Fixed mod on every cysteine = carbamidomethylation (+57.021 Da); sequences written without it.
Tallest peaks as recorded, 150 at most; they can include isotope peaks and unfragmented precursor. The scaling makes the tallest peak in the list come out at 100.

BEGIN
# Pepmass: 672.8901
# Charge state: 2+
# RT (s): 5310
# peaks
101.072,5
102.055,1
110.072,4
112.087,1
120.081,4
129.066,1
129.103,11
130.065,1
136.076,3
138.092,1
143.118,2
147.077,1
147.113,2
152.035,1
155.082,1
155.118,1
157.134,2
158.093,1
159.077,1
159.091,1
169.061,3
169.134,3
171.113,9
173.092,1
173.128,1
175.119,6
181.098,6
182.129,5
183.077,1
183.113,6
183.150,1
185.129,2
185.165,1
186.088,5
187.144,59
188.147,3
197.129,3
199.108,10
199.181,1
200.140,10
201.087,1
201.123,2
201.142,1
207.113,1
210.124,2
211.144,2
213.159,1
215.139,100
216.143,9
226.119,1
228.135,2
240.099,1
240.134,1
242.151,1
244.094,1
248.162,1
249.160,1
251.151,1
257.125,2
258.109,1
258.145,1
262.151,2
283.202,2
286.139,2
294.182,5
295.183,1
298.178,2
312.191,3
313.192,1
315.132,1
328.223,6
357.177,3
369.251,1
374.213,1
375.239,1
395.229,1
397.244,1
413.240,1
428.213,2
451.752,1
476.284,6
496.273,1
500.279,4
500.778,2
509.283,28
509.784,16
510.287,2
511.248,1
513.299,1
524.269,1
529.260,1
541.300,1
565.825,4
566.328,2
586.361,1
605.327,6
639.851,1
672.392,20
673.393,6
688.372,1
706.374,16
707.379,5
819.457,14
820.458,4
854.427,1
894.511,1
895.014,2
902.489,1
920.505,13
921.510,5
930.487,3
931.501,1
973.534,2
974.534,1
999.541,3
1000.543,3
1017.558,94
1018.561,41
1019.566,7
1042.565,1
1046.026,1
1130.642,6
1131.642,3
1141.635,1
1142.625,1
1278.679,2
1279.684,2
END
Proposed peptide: TLIPTLTETLSR (99%)
Monoisotopic mass: 1343.7660 Da
Intensity explained: 78%
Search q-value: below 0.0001
Species: Paracoccus denitrificans
Residues whose order the peaks leave open: T1-L2
Peaks accounted for:
imm(E) 102.055
imm(R-NH3) 112.087
y1-NH3 158.093
int(PT-CO) 171.113
int(LS-CO) 173.128
y1 175.119
int(PT-H2O) 181.098
int(LS-H2O) 183.113
int(IP-CO) 183.150
a2 187.144
a2 iso1 188.147
b2-H2O 197.129
int(PT) 199.108
int(LS) 201.123
int(IP) 211.144
b2 215.139
b2 iso1 216.143
y2 262.151
int(IPT-H2O) 294.182
int(IPT-H2O) iso1 295.183
int(IPT) 312.191
int(IPT) iso1 313.192
b3 328.223
y3 375.239
int(PTLT) 413.240
y8-H2O++ 451.752
y4 476.284
y9-H2O++ 500.279
y9-H2O++ iso1 500.778
y9++ 509.283
y9++ iso1 509.784
y9++ iso2 510.287
y10++ 565.825
y10++ iso1 566.328
y5 605.327
y6 706.374
y6 iso1 707.379
y7 819.457
y7 iso1 820.458
y8-H2O 902.489
y8 920.505
y8 iso1 921.510
y9-H2O 999.541
y9-H2O iso1 1000.543
y9 1017.558
y9 iso1 1018.561
y9 iso2 1019.566
y10 1130.642
y10 iso1 1131.642
Apparently also in the isolation window: GDLAALTADLQQAG, 2+, precursor 672.34. Ions: y2 147.077, b3 286.139, b4 357.177, b5 428.213, b6 541.300

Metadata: Species sampled: Paracoccus denitrificans PD1222. Sample conditions: strain: PD1222; material: cells; time: mid-exponential phase; extract: SDS lysate, tryptic peptides (SP3). Proteolysis was carried out with trypsin. Which instrument? Q Exactive.